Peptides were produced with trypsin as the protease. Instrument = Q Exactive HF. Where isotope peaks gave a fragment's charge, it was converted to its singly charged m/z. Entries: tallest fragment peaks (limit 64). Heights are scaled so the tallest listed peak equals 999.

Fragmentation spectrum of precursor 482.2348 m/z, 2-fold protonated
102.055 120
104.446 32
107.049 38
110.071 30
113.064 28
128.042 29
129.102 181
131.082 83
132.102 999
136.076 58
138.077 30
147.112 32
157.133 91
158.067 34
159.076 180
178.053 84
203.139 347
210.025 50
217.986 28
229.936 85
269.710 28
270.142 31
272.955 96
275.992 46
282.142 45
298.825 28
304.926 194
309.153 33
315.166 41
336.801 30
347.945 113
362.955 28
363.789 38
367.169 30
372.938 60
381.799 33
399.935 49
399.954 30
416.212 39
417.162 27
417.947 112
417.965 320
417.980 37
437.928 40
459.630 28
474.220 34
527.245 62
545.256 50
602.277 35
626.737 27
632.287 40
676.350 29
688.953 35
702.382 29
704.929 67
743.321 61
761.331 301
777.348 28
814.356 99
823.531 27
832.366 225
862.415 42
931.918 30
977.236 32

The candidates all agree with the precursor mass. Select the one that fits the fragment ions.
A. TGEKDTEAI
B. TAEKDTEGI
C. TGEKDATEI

Option A. Matches among the b and y ions: 9 for A, 4 for B and 7 for C.

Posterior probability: 99%
Ions assigned:
132.102,y1
203.139,y2
761.331,b7
832.366,b8
159.076,b2
102.055,immonium E
814.356,b8-18
131.082,a2
743.321,b7-18
862.415,y8
315.166,GEK internal
632.287,b6
416.212,b4
474.220,EKDT internal
676.350,y6
417.162,DTEA internal